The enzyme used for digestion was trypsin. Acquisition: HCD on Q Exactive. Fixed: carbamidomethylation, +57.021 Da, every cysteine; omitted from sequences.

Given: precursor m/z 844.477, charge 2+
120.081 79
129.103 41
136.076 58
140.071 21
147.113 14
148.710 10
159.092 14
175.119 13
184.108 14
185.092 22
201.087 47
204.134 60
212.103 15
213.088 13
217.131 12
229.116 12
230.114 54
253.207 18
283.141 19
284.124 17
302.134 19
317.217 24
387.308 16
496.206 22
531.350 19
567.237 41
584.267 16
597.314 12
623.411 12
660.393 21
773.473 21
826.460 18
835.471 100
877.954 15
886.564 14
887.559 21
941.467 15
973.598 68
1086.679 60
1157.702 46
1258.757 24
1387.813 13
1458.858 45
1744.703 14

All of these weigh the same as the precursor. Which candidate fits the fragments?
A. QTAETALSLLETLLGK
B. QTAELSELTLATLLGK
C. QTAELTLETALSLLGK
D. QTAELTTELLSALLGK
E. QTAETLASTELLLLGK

A

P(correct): 0.99
Fragment annotation:
| m/z | ion |
|---|---|
| 147.113 | y(1) |
| 204.134 | y(2) |
| 317.217 | y(3) |
| 531.350 | y(5) |
| 660.393 | y(6) |
| 773.473 | y(7) |
| 886.564 | y(8) |
| 973.598 | y(9) |
| 1086.679 | y(10) |
| 1157.702 | y(11) |
| 1258.757 | y(12) |
| 1387.813 | y(13) |
| 1458.858 | y(14) |
| 230.114 | b(2) |
| 129.103 | y(1)-H2O |
| 212.103 | b(2)-H2O |
| 213.088 | b(2)-NH3 |
| 283.141 | b(3)-H2O |
| 284.124 | b(3)-NH3 |
| 584.267 | b(6)-H2O |
| 835.471 | parent-H2O^2+ |
| 201.087 | int AE |
| 302.134 | int TAE |